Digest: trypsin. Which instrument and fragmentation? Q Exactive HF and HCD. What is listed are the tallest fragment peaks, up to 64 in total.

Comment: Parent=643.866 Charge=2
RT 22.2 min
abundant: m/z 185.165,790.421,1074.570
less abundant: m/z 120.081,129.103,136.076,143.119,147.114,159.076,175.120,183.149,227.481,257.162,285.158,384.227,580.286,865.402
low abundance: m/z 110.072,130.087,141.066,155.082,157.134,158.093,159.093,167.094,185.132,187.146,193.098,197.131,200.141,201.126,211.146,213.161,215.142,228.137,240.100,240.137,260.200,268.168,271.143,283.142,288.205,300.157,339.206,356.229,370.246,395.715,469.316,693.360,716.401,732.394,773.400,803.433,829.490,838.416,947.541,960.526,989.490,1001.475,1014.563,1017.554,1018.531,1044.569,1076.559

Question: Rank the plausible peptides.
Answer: VIGGGLPIGAYGGR
Confidence: 0.99

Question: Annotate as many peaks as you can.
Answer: y(1) 175.120 | y(6) 580.286 | y(7) 693.360 | y(8) 790.421 | y(8)²⁺ 395.715 | y(10) 960.526 | y(11) 1017.554 | y(12) 1074.570 | b(2) 213.161 | b(5) 384.227 | y(1)-NH3 158.093 | y(8)-NH3 773.400 | a(2) 185.165 | a(5) 356.229 | int LP-CO 183.149 | int LP 211.146 | int IGG 228.137 | int GLP 268.168 | int IGGG 285.158 | int PIGA 339.206 | imm(Y) 136.076